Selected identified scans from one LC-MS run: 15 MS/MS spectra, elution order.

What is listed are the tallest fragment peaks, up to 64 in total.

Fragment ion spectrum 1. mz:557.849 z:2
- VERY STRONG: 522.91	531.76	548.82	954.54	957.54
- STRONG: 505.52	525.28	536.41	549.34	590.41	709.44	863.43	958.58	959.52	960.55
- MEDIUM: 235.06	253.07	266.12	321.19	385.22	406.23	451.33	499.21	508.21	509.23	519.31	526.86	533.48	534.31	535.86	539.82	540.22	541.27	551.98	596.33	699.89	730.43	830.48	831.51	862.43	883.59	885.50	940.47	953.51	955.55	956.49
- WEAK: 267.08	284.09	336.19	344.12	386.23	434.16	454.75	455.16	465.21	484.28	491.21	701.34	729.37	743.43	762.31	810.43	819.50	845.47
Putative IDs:
1. [+304.2071]-TIAPPVGR (0.99)
Chemical formula: C44[13C]7H88N12[15N]2O13
Explained intensity: 22%
Order not fixed by the main ion series: P4-V6
Marked peaks: 406.23: b1+, 508.21: y5-NH3+, 519.31: b2+, 525.28: y5+, 548.82: precursor-H2O++, 590.41: b3+, 596.33: y6+, 709.44: y7+, 883.59: b6+, 940.47: b7+

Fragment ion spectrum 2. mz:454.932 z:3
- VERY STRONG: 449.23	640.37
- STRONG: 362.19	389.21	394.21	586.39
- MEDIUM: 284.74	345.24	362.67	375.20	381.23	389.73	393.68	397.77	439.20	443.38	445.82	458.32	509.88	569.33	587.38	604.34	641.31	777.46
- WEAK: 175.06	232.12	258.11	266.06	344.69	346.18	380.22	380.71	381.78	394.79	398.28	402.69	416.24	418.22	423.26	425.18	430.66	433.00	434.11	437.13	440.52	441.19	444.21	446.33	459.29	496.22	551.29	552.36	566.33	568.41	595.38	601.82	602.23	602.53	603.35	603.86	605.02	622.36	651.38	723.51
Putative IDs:
1. [+304.2071]-YTAHQILGR (0.99)
Chemical formula: C55[13C]7H100N16[15N]2O16
Explained intensity: 60%
Order not fixed by the main ion series: Y1-T2
Marked peaks: 175.06: y1+, 232.12: y2+, 345.24: y3+, 362.19: y6++, 389.21: b4++, 397.77: y7++, 449.23: precursor-H2O+++, 458.32: y4+, 459.29: y4+ isotope, 509.88: b6++, 551.29: b2-H2O+, 566.33: b7++, 569.33: b2+, 586.39: y5+, 587.38: y5+ isotope, 622.36: b3-H2O+, 640.37: b3+, 641.31: b3+ isotope, 723.51: y6+, 777.46: b4+

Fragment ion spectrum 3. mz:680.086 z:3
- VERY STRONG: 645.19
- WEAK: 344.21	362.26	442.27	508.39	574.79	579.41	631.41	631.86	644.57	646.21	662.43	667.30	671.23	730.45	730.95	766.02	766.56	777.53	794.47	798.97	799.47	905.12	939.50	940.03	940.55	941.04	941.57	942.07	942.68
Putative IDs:
1. [+304.2071]-HPERPVQIVVAGK[+304.2071] (0.90)
Chemical formula: C80[13C]14H158N22[15N]4O23
Explained intensity: 13%
Order not fixed by the main ion series: P2-I8, G12-K13
Marked peaks: 442.27: b1+, 508.39: y2+, 579.41: y3+, 631.41: b8++, 730.45: b10++, 766.02: b11++, 798.97: y12++

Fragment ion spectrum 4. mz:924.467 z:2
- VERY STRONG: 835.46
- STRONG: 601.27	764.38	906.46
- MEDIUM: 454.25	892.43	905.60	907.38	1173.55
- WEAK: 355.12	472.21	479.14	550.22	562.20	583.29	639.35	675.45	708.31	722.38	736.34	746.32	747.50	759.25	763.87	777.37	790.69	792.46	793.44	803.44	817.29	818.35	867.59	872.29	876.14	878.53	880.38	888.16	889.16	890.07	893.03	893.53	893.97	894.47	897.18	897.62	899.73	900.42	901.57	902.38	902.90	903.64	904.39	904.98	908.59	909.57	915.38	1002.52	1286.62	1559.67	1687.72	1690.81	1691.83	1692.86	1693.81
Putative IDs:
1. [+304.2071]-GAELPTEEEVAENR (0.90)
Chemical formula: C71[13C]7H127N19[15N]2O30
Explained intensity: 8%
Order not fixed by the main ion series: G1-A2, P5-E7, E8-E12, N13-R14
Marked peaks: 472.21: y4-NH3+, 562.20: b3+, 675.45: b4+, 708.31: y12++, 1002.52: b7+, 1173.55: y10+, 1286.62: y11+, 1559.67: b12+

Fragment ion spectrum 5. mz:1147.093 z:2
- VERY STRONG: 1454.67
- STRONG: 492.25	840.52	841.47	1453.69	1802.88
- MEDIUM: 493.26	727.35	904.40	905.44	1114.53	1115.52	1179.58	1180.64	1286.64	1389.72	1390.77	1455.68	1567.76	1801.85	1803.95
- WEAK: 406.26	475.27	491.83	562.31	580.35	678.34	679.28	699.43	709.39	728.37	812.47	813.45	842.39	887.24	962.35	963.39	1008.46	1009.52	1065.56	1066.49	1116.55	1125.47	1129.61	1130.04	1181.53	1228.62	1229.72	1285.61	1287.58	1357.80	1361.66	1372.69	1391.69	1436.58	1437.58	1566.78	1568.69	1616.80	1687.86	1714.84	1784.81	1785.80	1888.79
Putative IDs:
1. [+304.2071]-TSSFLPAGNPLPEADPYGR (0.99)
Chemical formula: C97[13C]7H158N24[15N]2O32
Explained intensity: 51%
Order not fixed by the main ion series: P6-A7, P10-L11, P12-E13, A14-D15, P16-R19
Marked peaks: 406.26: b1+, 492.25: y4+, 493.26: b2+, 562.31: b3-H2O+, 580.35: b3+, 678.34: y6+, 699.43: a4+, 709.39: b4-H2O+, 727.35: b4+, 728.37: b4+ isotope, 812.47: a5+, 840.52: b5+, 841.47: b5+ isotope, 904.40: y8+, 1008.46: b7+, 1065.56: b8+, 1114.53: y10+, 1179.58: b9+, 1228.62: y11+, 1285.61: y12+, 1361.66: a11+, 1372.69: b11-NH3+, 1389.72: b11+, 1436.58: y14-NH3+, 1437.58: y14-NH3+ isotope, 1453.69: y14+, 1566.78: y15+, 1784.81: b15-NH3+, 1785.80: b15-NH3+ isotope, 1801.85: b15+

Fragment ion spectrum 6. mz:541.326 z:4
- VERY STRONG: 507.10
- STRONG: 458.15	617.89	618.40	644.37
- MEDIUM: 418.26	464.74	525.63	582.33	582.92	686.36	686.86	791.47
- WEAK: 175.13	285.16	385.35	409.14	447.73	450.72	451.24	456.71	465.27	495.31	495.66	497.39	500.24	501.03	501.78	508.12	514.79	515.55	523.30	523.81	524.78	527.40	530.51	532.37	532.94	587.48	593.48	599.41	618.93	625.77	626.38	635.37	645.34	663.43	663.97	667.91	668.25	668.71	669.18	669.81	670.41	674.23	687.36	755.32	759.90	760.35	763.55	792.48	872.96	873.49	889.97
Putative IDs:
1. [+304.2071]-LPEFHALRPPTTLPIR (0.99)
Chemical formula: C95[13C]7H165N25[15N]2O24
Explained intensity: 62%
Order not fixed by the main ion series: P2-E3, P9-T11, T12-L13, P14-I15
Marked peaks: 175.13: y1+, 385.35: y3+, 418.26: b1+, 447.73: y8++, 458.15: y12+++, 464.74: b5++, 500.24: b6++, 507.10: y13+++, 525.63: y9++, 582.33: y10++ or y5-NH3+, 599.41: y5+, 617.89: y11++, 644.37: b3+, 645.34: b3+ isotope, 686.36: y12++, 791.47: b4+, 792.48: b4+ isotope, 872.96: y15++

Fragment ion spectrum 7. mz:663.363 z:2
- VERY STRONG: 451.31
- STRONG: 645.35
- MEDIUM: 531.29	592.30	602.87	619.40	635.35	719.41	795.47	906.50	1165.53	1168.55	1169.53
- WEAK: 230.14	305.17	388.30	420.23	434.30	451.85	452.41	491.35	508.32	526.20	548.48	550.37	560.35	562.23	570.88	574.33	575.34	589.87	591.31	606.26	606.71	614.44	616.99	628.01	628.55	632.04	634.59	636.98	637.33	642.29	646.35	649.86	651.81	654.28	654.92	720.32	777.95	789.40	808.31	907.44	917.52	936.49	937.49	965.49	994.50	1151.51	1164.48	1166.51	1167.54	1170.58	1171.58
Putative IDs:
1. [+304.2071]-DFVEGIWR (0.90)
Chemical formula: C56[13C]7H93N13[15N]2O16
Explained intensity: 13%
Order not fixed by the main ion series: F2-E4, G5-I6
Marked peaks: 420.23: b1+, 531.29: y4+, 642.29: y5-H2O+, 654.28: precursor-H2O++, 795.47: b4+, 906.50: y7+, 907.44: y7+ isotope, 965.49: b6+, 1151.51: b7+

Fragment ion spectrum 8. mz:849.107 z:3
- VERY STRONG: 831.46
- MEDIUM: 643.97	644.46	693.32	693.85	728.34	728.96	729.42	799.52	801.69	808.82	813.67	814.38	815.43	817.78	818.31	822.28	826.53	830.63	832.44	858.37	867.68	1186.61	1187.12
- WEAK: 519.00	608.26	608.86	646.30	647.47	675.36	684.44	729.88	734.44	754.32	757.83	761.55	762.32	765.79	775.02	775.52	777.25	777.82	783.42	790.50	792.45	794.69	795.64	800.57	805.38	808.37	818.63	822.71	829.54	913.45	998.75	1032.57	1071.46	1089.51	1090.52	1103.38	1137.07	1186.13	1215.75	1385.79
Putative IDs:
1. [+304.2071]-ALLDAQADIAVAGEAADGDEAVR (0.90)
Chemical formula: C101[13C]7H178N28[15N]2O40
Explained intensity: 16%
Order not fixed by the main ion series: A1-I9, A10-V11, A15-D17, G18-V22
Marked peaks: 646.30: y6+, 684.44: b11-H2O++, 693.85: b11++, 728.96: b12++, 814.38: y8-H2O+, 822.28: b14++, 1032.57: y10+, 1071.46: y11-H2O+, 1089.51: y11+, 1186.13: b22++, 1215.75: b9+, 1385.79: b11+

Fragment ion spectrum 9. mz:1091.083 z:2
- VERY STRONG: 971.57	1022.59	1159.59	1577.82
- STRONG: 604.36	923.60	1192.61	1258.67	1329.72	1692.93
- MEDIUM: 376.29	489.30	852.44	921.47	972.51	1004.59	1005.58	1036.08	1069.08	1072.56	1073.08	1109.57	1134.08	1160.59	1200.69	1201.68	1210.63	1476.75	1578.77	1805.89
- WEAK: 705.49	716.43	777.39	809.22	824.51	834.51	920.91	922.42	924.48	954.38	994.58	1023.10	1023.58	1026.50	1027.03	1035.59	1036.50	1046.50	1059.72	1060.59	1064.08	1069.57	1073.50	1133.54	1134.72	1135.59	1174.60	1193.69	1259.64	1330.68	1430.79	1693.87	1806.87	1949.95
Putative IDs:
1. [+304.2071]-AIDTFAVSTPGTNIWAGR (0.99)
Chemical formula: C92[13C]7H154N24[15N]2O29
Explained intensity: 79%
Order not fixed by the main ion series: I2-D3, P10-T12, N13-A16, G17-R18
Marked peaks: 376.29: b1+, 489.30: y4+ or b2+, 604.36: b3+, 705.49: b4+, 716.43: y6+, 824.51: a5+, 834.51: b5-H2O+, 852.44: b5+, 923.60: b6+, 924.48: b6+ isotope, 971.57: y9+, 972.51: y9+ isotope, 994.58: a7+, 1004.59: b7-H2O+, 1005.58: b7-H2O+ isotope, 1022.59: b7+, 1072.56: y10+, 1109.57: b8+, 1159.59: y11+, 1160.59: y11+ isotope, 1192.61: b9-H2O+, 1210.63: b9+, 1258.67: y12+, 1259.64: y12+ isotope, 1329.72: y13+, 1330.68: y13+ isotope, 1476.75: y14+, 1577.82: y15+, 1578.77: y15+ isotope, 1692.93: y16+ or b14+, 1805.89: y17+, 1806.87: y17+ isotope, 1949.95: b16+

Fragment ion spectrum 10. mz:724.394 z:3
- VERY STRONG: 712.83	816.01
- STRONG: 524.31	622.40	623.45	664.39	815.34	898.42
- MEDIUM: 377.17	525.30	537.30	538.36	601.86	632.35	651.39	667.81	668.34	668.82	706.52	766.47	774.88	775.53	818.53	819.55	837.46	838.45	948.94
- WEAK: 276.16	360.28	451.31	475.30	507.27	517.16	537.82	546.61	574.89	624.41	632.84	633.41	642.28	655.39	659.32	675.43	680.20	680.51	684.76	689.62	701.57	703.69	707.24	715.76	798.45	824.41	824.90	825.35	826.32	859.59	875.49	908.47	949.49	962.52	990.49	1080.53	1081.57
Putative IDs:
1. [+304.2071]-VAFPVGSEGDAITVFTTR (0.99)
Chemical formula: C92[13C]7H156N22[15N]2O30
Explained intensity: 42%
Order not fixed by the main ion series: V1-A2, P4-V5, G6-S7, I12-T13, T17-R18
Marked peaks: 276.16: y2+, 377.17: y3+, 475.30: b2+, 507.27: y4-NH3+, 524.31: y4+, 525.30: y4+ isotope, 574.89: b9++, 622.40: b3+, 623.45: y5+, 624.41: y5+ isotope, 632.35: b10++, 667.81: b11++, 774.88: b13++, 775.53: y15++, 815.34: b14-H2O++, 818.53: b5+, 824.90: b14++, 837.46: y7+, 898.42: b15++, 908.47: y8+, 948.94: b16++, 962.52: b7+, 1080.53: y10+, 1081.57: y10+ isotope

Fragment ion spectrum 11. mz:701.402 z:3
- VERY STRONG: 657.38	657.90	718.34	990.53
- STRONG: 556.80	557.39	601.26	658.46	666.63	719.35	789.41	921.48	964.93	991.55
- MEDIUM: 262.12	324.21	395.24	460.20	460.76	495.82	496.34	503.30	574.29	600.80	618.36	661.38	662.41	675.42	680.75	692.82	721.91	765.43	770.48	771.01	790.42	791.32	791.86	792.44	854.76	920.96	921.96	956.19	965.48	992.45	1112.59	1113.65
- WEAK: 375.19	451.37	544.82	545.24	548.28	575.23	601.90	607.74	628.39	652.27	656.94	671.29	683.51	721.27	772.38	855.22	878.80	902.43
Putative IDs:
1. [+304.2071]-LAEPFGAPLLAGSAQISR (0.99)
Chemical formula: C89[13C]7H157N23[15N]2O27
Explained intensity: 53%
Order not fixed by the main ion series: L1-E3, P4-A7, P8-L9
Marked peaks: 262.12: y2+, 375.19: y3+, 395.24: y8++, 503.30: y4+, 556.80: y11++, 574.29: y5+, 575.23: y5+ isotope, 601.26: b9++, 618.36: b3+, 657.38: b10++, 661.38: y6+, 692.82: b11++, 718.34: y7+, 719.35: y7+ isotope, 721.91: b12++, 765.43: b13++, 772.38: y8-NH3+, 789.41: y8+, 790.42: y8+ isotope, 902.43: y9+, 921.48: b16++, 964.93: b17++, 990.53: b7+, 991.55: b7+ isotope, 1112.59: y11+

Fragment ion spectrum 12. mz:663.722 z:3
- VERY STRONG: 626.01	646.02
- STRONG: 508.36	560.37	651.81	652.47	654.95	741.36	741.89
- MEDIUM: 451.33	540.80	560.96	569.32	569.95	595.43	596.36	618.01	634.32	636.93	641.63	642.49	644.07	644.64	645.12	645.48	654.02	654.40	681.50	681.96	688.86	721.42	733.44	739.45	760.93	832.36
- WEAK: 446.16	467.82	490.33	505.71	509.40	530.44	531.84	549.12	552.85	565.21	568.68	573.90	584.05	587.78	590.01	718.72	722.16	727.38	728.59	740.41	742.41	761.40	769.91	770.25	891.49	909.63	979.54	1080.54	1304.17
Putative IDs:
1. [+304.2071]-DSLIVFTGLSGSGK[+304.2071] (0.99)
Chemical formula: C77[13C]14H151N17[15N]4O27
Explained intensity: 46%
Order not fixed by the main ion series: D1-I4, V5-F6
Marked peaks: 451.33: y1+, 508.36: y2+, 509.40: y2+ isotope, 531.84: b7-H2O++, 540.80: b7++, 560.37: b8-H2O++, 569.32: b8++, 595.43: y3+, 596.36: y3+ isotope, 626.01: b9++, 634.32: y4-H2O+, 652.47: y4+, 721.42: y5-H2O+, 733.44: b4+, 739.45: y5+, 740.41: y5+ isotope, 741.36: b12++, 760.93: b13-H2O++, 769.91: b13++, 909.63: y7+, 979.54: b6+, 1080.54: b7+

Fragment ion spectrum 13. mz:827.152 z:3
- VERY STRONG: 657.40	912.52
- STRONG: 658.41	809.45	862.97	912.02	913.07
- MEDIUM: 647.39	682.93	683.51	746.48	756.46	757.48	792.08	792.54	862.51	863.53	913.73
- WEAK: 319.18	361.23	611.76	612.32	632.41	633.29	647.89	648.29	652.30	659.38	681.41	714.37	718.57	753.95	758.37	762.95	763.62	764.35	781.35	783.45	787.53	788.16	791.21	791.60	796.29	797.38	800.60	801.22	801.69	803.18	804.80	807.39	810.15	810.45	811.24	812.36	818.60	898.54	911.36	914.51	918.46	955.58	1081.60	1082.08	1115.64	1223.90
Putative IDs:
1. [+304.2071]-ITLPLAPLVAAC[+57.0215]GAAVPQLSGR (0.90)
Chemical formula: C105[13C]7H192N28[15N]2O30S
Explained intensity: 53%
Order not fixed by the main ion series: I1-L3, P4-A10, P17-L19, S20-R22
Marked peaks: 319.18: y3+, 632.41: b3+, 647.39: b10++, 657.40: y6+, 658.41: y6+ isotope, 682.93: b11++, 756.46: y7+, 757.48: y7+ isotope, 762.95: b12++, 791.60: b13++, 809.45: y8-H2O+, 862.97: b15++, 898.54: y9+, 912.52: b16++, 955.58: y10+

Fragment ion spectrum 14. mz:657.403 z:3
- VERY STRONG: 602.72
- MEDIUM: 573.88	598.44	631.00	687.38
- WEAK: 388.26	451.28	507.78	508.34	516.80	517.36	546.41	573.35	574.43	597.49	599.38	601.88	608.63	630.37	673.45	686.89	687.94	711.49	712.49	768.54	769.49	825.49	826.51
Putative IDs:
1. [+304.2071]-AGGASLASLLGGIK[+304.2071]F (0.90)
Chemical formula: C78[13C]14H154N18[15N]4O24
Explained intensity: 30%
Order not fixed by the main ion series: A1-L9, G12-I13, K14-F15
Marked peaks: 507.78: b9-H2O++, 516.80: b9++, 573.35: b10++, 598.44: y2+, 599.38: y2+ isotope, 601.88: b11++, 687.38: b13++, 768.54: y4+, 769.49: y4+ isotope, 825.49: y5+, 826.51: y5+ isotope

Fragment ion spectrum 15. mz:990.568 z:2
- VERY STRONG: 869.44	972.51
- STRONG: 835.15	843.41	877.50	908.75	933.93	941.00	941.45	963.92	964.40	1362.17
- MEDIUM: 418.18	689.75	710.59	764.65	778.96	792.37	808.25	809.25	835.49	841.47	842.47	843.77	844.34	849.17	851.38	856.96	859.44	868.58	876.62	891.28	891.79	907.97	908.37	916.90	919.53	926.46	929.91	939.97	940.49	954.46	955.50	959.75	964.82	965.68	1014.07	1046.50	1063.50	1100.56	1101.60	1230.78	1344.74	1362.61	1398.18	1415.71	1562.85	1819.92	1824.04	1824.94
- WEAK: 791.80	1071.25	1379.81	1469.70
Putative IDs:
1. [+304.2071]-LFANMTVLENVLVGR (0.90)
Chemical formula: C83[13C]7H151N21[15N]2O24S
Explained intensity: 13%
Order not fixed by the main ion series: M5-R15
Marked peaks: 418.18: b1+, 954.46: a6+, 964.40: b6-H2O+, 965.68: b6-NH3+, 1063.50: b7-H2O+, 1230.78: y11+, 1344.74: y12+, 1415.71: y13+, 1562.85: y14+

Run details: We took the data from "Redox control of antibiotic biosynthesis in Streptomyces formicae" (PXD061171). Biological source: Streptomyces formicae. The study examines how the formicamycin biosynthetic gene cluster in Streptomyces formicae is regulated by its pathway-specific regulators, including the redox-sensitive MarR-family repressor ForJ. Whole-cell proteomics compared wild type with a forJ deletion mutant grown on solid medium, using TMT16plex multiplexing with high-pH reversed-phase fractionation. Digested with trypsin. How were the spectra acquired? On Orbitrap Eclipse, using CID. Low-resolution MS/MS; allow 0.5 m/z on fragment masses.